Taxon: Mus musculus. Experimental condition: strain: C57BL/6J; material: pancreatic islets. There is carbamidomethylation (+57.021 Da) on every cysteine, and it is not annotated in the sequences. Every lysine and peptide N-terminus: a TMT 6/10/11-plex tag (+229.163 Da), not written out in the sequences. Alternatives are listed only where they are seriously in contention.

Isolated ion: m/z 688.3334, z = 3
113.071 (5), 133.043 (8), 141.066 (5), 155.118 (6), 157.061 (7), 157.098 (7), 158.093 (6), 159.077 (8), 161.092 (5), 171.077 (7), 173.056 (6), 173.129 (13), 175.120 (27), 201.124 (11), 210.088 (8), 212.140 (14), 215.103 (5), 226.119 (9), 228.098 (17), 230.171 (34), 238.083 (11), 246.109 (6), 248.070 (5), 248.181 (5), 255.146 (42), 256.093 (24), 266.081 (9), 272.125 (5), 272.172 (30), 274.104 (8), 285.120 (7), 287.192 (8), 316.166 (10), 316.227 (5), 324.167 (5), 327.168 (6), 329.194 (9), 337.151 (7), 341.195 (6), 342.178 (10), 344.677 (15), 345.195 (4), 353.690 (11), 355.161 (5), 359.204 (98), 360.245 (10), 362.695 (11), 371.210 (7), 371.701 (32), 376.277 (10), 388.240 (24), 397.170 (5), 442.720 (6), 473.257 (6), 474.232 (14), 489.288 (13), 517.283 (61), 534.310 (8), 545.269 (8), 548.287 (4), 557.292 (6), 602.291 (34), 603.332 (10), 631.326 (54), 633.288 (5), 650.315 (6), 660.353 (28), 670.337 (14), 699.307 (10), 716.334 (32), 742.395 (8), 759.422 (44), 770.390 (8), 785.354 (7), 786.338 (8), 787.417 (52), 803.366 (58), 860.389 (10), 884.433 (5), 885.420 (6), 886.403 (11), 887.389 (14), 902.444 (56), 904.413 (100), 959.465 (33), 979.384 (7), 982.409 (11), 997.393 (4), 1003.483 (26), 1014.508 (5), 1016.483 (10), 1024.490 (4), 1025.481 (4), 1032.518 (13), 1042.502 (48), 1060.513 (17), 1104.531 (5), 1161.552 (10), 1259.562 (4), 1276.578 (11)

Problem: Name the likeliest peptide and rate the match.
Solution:
1. GTENGVN[+0.9840]GTVTSNGADSPR (prob. 0.99)

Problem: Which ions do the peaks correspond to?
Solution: 141.066 (internal GT-H2O), 157.098 (internal GV), 158.093 (y1-NH3), 159.077 (internal GT), 173.056 (internal N[+0.9840]G), 173.129 (internal TV-CO), 175.120 (y1), 201.124 (internal TV), 215.103 (internal VN[+0.9840]), 230.171 (intact tag), 255.146 (y2-NH3), 256.093 (internal N[+0.9840]GT-H2O), 272.125 (internal GVN[+0.9840]), 272.172 (y2), 274.104 (internal N[+0.9840]GT), 287.192 (b1), 341.195 (y3-H2O), 342.178 (y3-NH3), 359.204 (y3), 360.245 (a2), 388.240 (b2), 474.232 (y4), 489.288 (a3), 517.283 (b3), 545.269 (y5), 602.291 (y6), 603.332 (a4), 631.326 (b4), 670.337 (b5-H2O), 699.307 (y7-NH3), 716.334 (y7), 759.422 (a6), 770.390 (b6-NH3), 785.354 (y8-H2O), 786.338 (y8-NH3), 787.417 (b6), 803.366 (y8), 884.433 (b7-H2O), 885.420 (b7-NH3), 886.403 (y9-H2O), 887.389 (y9-NH3), 902.444 (b7), 904.413 (y9), 959.465 (b8), 1003.483 (y10), 1032.518 (a9), 1042.502 (b9-H2O), 1060.513 (b9), 1104.531 (y11), 1161.552 (y12), 1259.562 (y13-NH3), 1276.578 (y13)